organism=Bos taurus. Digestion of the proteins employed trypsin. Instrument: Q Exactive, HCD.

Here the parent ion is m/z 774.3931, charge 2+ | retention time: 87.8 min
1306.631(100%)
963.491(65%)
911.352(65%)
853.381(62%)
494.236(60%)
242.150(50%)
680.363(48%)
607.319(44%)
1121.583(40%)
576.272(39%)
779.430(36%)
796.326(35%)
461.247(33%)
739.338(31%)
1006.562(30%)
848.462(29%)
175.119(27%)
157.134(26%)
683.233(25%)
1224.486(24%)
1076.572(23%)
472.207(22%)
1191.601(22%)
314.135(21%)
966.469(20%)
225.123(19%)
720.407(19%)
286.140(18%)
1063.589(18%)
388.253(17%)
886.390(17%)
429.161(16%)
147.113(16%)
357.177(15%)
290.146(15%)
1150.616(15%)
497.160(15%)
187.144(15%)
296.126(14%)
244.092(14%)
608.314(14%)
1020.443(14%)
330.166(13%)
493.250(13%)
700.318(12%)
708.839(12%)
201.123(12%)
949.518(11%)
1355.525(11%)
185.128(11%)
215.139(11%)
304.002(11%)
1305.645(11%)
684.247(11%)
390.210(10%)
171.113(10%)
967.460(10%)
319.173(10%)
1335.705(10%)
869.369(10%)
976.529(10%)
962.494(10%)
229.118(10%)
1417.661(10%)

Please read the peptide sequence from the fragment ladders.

Taking the precursor at m/z 774.3931 with its charge of 2+, we get a neutral mass of 1546.772 Da.

In the y series, reading runs from the C-terminus and begins at water plus a proton (19.018):
y1 175.119: +156.101 = R
y2 290.146: +115.027 = possibly D
y4 494.236: +204.090 = a gap consistent with F + G
y5 607.319: +113.083 = L/I
y6 720.407: +113.088 = L/I
y7 848.462: +128.055 = Q
y8 963.491: +115.029 = D
y9 1076.572: +113.081 = L/I
y10 1191.601: +115.029 = D
y11 1306.631: +115.030 = D
MH+ - last y ion: 241.15 = a gap consistent with L/I + Q

b series read N-terminus first; origin at a proton (1.007):
b2 242.150: +241.143 = a gap consistent with L/I + Q
b3 357.177: +115.027 = D
b4 472.207: +115.030 = D
b6 700.318: +228.111 = a gap consistent with D + L/I, or E + V, or M + P

Putting the steps together: <241.143>DDLDQLL<204.090><115.027>R. This is not a full sequence. L = Leu or Ile.

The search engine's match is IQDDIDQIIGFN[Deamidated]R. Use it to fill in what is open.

241.143 Da is IQ, whose residues add up to 241.143.
204.090 Da is GF, whose residues add up to 204.090.
115.027 Da is N[Deamidated], whose residues add up to 115.027.
Peptide mass: 1546.763 Da (calculated).

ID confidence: strong, 90%
Peak assignments:
175.119 y1
290.146 y2
494.236 y4
607.319 y5
720.407 y6
848.462 y7
963.491 y8
1076.572 y9
1191.601 y10
1306.631 y11
242.150 b2
357.177 b3
472.207 b4
700.318 b6
1417.661 y12-NH3
708.839 y12-H2O^2+
225.123 b2-NH3